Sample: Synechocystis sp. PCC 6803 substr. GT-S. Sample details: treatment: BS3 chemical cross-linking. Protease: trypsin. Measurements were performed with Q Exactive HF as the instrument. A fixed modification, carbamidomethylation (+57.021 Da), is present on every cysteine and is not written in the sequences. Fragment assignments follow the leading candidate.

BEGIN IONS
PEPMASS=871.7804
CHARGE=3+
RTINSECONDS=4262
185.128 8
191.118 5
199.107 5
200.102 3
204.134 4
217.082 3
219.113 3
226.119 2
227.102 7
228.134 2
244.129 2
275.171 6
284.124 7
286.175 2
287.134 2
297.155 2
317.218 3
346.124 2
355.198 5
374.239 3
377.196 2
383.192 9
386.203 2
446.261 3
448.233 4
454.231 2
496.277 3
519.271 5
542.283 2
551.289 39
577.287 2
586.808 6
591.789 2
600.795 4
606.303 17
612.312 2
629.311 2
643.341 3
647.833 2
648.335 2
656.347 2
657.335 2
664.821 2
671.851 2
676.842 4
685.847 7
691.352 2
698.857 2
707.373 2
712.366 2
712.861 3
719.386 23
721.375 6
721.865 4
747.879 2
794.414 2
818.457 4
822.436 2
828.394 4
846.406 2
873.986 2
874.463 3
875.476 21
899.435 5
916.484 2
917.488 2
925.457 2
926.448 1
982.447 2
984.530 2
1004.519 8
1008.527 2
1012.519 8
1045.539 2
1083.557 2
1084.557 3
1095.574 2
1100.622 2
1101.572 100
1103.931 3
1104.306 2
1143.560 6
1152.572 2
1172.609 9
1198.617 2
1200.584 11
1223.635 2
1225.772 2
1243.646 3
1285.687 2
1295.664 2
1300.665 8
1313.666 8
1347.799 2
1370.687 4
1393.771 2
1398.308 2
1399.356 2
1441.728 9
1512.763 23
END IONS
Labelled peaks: 1101.572: y11, 551.289: y11++, 719.386: y7, 1512.763: b16, 875.476: y9, 606.303: y6, 1200.584: b12, 1172.609: y12, 1441.728: b15, 383.192: int. PEGV, 1300.665: y14, 1004.519: y10, 1313.666: b13, 1012.519: b10, 185.128: int. AL, 685.847: b14++, 227.102: int. PE, 284.124: int. PEG, 1143.560: b11, 586.808: y12++, 519.271: y5, 191.118: a2, 899.435: b9, 199.107: int. PE-CO, 818.457: y8, 1370.687: b14, 448.233: y4, 600.795: b12++, 676.842: b14-H2O++, 828.394: b8, 1243.646: y13, 496.277: int. PEGVI, 219.113: b2, 200.102: int. GAA, 648.335: b13-H2O++, 1083.557: b23++, 377.196: y3, 712.366: b15-H2O++, 657.335: b13++, 984.530: a10, 707.373: y15++, 591.789: b12-H2O++, 386.203: int. GTNI, 542.283: y11-H2O++, 747.879: b16-H2O++, 228.134: int. NI, 1295.664: b13-H2O, 297.155: int. GAAP
Candidate peptides:
1. AFSGTNIHALMGIGAAPEGVISAAAMR (confidence 0.99)
Error: -0.4 ppm
Explained intensity: 77%
Protein match: D-fructose 1,6-bisphosphatase class 2/sedoheptulose 1,7-bisphosphatase (slr2094, P73922)
Position in protein: 208-234
Species: Synechocystis sp.
Specificity: one end was not made by the enzyme